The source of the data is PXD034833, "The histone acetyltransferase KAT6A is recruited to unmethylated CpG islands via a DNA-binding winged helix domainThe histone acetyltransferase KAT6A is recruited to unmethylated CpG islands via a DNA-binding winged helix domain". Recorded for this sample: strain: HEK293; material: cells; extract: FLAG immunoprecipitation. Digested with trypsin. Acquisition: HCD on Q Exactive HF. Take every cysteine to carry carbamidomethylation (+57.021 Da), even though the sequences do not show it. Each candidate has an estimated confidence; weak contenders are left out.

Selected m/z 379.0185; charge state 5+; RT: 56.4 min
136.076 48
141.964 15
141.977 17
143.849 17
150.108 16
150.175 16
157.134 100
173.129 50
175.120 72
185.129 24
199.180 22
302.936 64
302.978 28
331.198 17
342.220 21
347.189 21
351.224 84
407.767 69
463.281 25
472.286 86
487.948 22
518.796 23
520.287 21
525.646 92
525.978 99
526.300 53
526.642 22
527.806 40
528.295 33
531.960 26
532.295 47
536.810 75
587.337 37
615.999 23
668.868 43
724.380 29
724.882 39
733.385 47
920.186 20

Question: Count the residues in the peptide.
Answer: 15 residues.

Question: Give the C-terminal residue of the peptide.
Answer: Arginine, i.e. R.

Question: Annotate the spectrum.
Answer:
175.120  y1
351.224  y5++
407.767  y6++
472.286  y7++
536.810  y8++
587.337  y9++
668.868  y10++
733.385  y11++
531.960  y12+++
185.129  b2
342.220  y5-H2O++
463.281  y7-H2O++
527.806  y8-H2O++
528.295  y8-NH3++
724.380  y11-H2O++
724.882  y11-NH3++
157.134  a2
136.076  imm Y
532.295  y12+++ isotope

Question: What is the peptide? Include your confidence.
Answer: ALIKEYTEEIERLKR
Certainty: 99%

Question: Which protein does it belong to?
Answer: Kinesin-like protein KIF11 (KIF11, P52732), residues 373 to 387.